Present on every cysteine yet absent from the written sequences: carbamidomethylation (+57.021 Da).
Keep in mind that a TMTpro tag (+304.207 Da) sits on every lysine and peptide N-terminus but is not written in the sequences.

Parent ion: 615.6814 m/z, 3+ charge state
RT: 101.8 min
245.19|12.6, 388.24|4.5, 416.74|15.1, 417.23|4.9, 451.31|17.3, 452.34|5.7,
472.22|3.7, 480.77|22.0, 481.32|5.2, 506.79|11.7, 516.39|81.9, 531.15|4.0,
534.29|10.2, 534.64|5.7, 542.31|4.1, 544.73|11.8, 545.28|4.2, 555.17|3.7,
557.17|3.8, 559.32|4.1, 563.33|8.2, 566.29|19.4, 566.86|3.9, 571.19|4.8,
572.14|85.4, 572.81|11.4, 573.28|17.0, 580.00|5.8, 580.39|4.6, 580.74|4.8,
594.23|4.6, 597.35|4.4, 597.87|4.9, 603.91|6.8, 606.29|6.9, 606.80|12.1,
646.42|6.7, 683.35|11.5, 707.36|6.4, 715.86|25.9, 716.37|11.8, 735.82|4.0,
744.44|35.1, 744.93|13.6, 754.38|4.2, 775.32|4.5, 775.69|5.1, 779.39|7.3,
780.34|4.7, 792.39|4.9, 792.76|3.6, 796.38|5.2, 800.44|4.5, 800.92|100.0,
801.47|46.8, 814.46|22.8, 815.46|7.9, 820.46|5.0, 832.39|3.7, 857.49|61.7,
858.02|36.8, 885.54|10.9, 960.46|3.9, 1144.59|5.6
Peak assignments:
245.19 → y2
416.74 → b5++
480.77 → b6++
516.39 → b7++
544.73 → b8++
646.42 → b3
715.86 → b11++
744.44 → b12++
775.32 → b4
800.92 → b13++
814.46 → y8
815.46 → y8 isotope
832.39 → b5
857.49 → b14++
885.54 → y9
960.46 → b6
Peptide candidates: {"LLDEGQAGENVGLLL": "strong, 90%"}
Molecular formula: C75[13C]7H138N18[15N]2O27; Monoisotopic mass: 1844.0216 Da; Mass error: +0.4 ppm; Bonds covered: 10 of 14; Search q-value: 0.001; Protein match: Elongation factor Tu (tuf, A0A291QDM5); Termini: one end was not made by the enzyme; Residues the ladder does not order: L1-D3, E9-V11

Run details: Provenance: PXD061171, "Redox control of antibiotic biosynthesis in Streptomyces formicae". The sample derives from Streptomyces formicae. The sample: material: whole-cell biomass; medium: SFM agar; time: 5 days growth. Proteins were proteolysed with trypsin. Fragment spectra were generated by CID and measured on Orbitrap Eclipse. Fragment m/z values are accurate only to about 0.5.